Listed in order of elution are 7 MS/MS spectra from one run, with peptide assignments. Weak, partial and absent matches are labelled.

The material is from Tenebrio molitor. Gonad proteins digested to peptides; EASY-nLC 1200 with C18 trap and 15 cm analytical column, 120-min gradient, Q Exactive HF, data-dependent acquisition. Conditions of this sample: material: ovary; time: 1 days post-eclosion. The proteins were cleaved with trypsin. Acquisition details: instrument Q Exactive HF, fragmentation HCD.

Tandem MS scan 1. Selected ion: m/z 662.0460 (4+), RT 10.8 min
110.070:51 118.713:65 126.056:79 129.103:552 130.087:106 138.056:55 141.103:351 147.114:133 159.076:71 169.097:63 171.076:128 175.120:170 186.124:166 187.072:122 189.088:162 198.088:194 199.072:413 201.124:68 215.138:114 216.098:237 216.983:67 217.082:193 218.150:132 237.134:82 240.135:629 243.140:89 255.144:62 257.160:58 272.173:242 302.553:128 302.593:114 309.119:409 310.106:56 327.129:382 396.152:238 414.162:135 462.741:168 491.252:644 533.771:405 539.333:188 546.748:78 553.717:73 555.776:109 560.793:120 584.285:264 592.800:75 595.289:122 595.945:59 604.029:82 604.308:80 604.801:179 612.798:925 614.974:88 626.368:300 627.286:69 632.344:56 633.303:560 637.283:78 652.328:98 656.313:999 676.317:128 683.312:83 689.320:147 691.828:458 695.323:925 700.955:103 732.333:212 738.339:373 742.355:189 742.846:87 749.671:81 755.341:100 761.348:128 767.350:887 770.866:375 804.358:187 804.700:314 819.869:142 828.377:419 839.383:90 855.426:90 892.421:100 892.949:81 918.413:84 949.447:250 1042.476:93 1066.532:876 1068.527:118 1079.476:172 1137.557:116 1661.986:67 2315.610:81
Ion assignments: 175.120 (y1) | 462.741 (y10++) | 491.252 (y11++) | 555.776 (y12++) | 584.285 (y13++) | 612.798 (y14++) | 656.313 (y15++) | 691.828 (y16++) | 742.355 (y17++) | 770.866 (y18++) | 828.377 (y19++) | 892.421 (y20++) | 595.289 (y20+++) | 949.447 (y22++) | 633.303 (y22+++) | 676.317 (y23+++) | 1042.476 (y24++) | 695.323 (y24+++) | 738.339 (y25+++) | 767.350 (y26+++) | 217.082 (b2) | 683.312 (y16-NH3++) | 819.869 (y19-NH3++) | 199.072 (b2-H2O) | 327.129 (b3-H2O) | 414.162 (b4-H2O) | 189.088 (a2) | 159.076 (internal-GT) | 186.124 (internal-GK) | 187.072 (internal-EG) | 198.088 (internal-SQ-H2O) | 216.098 (internal-SQ)
Top hit: ESQSEGEGGKDGTASGGEGGGGGNGPPRR at M+1 (0.99)

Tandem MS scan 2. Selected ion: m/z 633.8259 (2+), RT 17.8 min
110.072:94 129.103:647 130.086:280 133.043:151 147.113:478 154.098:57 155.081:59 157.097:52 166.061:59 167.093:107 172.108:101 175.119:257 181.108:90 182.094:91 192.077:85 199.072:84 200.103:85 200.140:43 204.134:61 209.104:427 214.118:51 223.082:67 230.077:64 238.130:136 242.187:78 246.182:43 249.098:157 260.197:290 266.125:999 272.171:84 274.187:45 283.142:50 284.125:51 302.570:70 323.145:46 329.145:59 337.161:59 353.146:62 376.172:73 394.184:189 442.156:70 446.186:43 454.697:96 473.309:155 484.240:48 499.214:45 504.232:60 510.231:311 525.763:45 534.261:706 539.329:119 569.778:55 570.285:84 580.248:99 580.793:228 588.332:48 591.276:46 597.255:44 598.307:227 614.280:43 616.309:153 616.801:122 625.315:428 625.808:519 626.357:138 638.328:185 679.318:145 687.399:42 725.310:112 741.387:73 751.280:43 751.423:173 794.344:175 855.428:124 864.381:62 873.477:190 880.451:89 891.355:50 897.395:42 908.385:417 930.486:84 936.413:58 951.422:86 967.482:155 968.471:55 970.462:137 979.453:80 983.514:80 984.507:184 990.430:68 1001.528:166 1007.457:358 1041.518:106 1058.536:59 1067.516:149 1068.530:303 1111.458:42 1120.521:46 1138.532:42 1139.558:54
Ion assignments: 147.113 (y1) | 260.197 (y2) | 473.309 (y4) | 588.332 (y5) | 687.399 (y6) | 873.477 (y8) | 1001.528 (y9) | 598.307 (y10++) | 266.125 (b2) | 394.184 (b3) | 580.248 (b5) | 679.318 (b6) | 794.344 (b7) | 908.385 (b8) | 454.697 (b8++) | 1007.457 (b9) | 504.232 (b9++) | 129.103 (y1-H2O) | 130.086 (y1-NH3) | 242.187 (y2-H2O) | 983.514 (y9-H2O) | 984.507 (y9-NH3) | 376.172 (b3-H2O) | 891.355 (b8-NH3) | 446.186 (b8-NH3++) | 990.430 (b9-NH3) | 238.130 (a2) | 625.315 (precursor-NH3++) | 329.145 (internal-VDN) | 110.072 (immonium H)
Top hit: AH(cam)QGEVDNVIK (0.90)

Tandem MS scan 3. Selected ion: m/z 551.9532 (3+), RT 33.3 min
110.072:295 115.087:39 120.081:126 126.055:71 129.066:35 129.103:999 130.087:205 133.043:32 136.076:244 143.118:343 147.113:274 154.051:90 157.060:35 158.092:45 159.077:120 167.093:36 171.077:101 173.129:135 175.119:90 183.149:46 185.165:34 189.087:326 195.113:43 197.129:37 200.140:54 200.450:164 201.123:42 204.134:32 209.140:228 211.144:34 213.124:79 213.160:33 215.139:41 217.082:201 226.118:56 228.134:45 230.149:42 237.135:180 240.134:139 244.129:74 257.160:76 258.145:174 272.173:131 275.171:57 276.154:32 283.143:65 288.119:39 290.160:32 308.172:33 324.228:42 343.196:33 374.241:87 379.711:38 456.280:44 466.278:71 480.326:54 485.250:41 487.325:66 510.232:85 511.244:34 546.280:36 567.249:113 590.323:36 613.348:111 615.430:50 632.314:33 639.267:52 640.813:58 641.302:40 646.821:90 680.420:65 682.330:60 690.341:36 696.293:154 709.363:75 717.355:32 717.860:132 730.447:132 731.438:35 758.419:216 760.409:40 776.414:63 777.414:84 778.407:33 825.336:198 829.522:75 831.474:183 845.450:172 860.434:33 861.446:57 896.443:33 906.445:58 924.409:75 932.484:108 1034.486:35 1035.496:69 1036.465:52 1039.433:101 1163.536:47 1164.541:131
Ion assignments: 147.113 (y1) | 275.171 (y2) | 374.241 (y3) | 487.325 (y4) | 730.447 (y6) | 829.522 (y7) | 709.363 (y12++) | 237.135 (b2) | 308.172 (b3) | 510.232 (b5) | 696.293 (b6) | 825.336 (b7) | 924.409 (b8) | 1039.433 (b9) | 640.813 (b11++) | 690.341 (b12++) | 129.103 (y1-H2O) | 130.087 (y1-NH3) | 257.160 (y2-H2O) | 258.145 (y2-NH3) | 290.160 (b3-H2O) | 209.140 (a2) | 546.280 (precursor-NH3+++) | 343.196 (internal-VDK) | 456.280 (internal-VDKI) | 110.072 (immonium H)
Top hit: HVASDE(cam)EVDKIVQK (0.40) / HVASDEE(cam)VDKIVQK (0.15) / HVASD(cam)EEVDKIVQK (0.15) / other (0.30)
Positional isomers that this scan does not fully resolve.

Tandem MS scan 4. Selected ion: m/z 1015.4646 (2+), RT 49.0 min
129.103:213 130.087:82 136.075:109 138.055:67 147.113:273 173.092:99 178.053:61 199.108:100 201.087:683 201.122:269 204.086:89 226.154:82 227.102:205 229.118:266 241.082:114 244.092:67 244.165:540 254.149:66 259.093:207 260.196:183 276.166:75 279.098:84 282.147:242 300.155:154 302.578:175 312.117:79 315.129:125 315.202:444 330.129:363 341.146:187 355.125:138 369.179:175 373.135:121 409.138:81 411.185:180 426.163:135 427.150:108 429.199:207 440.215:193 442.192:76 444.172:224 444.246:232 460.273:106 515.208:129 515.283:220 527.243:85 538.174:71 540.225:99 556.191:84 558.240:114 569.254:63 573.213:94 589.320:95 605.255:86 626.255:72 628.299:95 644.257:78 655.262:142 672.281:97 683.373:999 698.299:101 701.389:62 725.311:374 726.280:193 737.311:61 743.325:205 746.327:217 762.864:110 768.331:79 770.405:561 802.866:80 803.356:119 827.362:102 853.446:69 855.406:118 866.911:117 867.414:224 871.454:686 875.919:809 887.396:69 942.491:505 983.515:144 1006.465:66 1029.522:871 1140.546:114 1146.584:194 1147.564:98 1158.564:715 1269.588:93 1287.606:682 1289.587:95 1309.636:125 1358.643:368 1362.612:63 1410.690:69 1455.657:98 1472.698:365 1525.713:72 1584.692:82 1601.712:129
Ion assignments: 147.113 (y1) | 260.196 (y2) | 460.273 (y4) | 589.320 (y5) | 983.515 (y8) | 1146.584 (y9) | 1309.636 (y10) | 1410.690 (y11) | 762.864 (y12++) | 875.919 (y14++) | 279.098 (b2) | 129.103 (y1-H2O) | 130.087 (y1-NH3) | 866.911 (y14-H2O++) | 867.414 (y14-NH3++) | 136.075 (immonium Y)
Top hit: YDPENTYYKEHEAELK at M+1 (0.90)

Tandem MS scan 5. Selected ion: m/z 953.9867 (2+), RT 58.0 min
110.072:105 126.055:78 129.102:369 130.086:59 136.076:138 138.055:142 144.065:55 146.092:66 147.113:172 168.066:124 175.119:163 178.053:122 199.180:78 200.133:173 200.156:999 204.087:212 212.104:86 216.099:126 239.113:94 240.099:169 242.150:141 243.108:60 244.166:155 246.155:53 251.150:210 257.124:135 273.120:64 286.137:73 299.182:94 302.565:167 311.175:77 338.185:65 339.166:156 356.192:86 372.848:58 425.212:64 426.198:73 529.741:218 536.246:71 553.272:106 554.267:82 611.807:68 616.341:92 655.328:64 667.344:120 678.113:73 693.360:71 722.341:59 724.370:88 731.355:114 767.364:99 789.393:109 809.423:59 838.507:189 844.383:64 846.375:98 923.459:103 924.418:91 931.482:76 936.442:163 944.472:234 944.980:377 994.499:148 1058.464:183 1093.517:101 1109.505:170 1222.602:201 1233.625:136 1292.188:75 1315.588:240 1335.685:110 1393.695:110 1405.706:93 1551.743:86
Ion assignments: 147.113 (y1) | 809.423 (y6) | 923.459 (y7) | 994.499 (y8) | 1109.505 (y9) | 1222.602 (y10) | 611.807 (y10++) | 1335.685 (y11) | 257.124 (b2) | 356.192 (b3) | 129.102 (y1-H2O) | 130.086 (y1-NH3) | 239.113 (b2-H2O) | 240.099 (b2-NH3) | 338.185 (b3-H2O) | 339.166 (b3-NH3) | 425.212 (b4-H2O) | 426.198 (b4-NH3) | 553.272 (b5-H2O) | 667.344 (b6-NH3) | 944.472 (precursor-H2O++) | 944.980 (precursor-NH3++) | 136.076 (immonium Y)
Top hit: QQVSQLLDANYDQQKK at M+1 (0.99)

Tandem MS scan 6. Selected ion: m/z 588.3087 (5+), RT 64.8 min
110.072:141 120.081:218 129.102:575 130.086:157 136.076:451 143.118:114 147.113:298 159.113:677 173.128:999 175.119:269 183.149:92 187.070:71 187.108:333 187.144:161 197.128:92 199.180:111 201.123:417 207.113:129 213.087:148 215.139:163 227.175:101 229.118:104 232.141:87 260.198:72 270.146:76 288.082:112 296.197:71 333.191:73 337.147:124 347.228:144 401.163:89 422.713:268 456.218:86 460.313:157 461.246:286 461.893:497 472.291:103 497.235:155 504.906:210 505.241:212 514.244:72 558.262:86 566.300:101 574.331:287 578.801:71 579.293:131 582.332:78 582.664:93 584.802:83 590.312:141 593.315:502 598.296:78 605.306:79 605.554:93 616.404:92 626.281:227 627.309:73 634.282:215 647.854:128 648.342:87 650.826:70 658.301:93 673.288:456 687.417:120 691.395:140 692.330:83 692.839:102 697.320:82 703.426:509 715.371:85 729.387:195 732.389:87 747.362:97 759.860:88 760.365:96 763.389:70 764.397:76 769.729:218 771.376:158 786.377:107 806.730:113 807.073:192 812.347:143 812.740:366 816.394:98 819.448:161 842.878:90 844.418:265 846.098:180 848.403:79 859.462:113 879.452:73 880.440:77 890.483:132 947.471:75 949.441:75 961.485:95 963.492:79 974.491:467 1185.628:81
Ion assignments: 175.119 (y1) | 732.389 (y6) | 1185.628 (y11) | 593.315 (y11++) | 650.826 (y12++) | 961.485 (y17++) | 769.729 (y21+++) | 812.740 (y22+++) | 879.452 (y24+++) | 187.108 (b2) | 715.371 (y6-NH3) | 584.802 (y11-NH3++) | 159.113 (a2) | 110.072 (immonium H)
Top hit: SVITVEGNTLHEVQKDPNGGKETVIDR at M+2 (0.75) / other (0.25)

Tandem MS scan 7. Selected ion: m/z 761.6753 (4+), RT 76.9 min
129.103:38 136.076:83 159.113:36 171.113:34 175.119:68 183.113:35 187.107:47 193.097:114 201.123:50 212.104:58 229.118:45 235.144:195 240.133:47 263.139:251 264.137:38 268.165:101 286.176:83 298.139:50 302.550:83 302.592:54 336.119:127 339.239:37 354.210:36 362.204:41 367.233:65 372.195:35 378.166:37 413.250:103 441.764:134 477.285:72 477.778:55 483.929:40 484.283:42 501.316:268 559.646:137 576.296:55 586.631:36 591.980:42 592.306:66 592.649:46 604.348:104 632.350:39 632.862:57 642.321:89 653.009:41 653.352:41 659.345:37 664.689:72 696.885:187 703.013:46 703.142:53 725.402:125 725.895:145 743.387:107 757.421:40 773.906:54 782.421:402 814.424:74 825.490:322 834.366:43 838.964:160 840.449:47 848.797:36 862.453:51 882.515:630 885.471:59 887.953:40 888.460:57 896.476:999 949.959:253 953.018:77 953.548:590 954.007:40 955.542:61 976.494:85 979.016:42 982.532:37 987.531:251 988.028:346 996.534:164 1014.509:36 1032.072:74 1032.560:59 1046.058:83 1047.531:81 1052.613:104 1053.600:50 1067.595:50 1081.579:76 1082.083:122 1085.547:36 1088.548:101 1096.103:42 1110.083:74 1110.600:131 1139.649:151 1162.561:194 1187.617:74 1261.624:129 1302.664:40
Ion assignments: nothing assigned
Top hit: no peptide assigned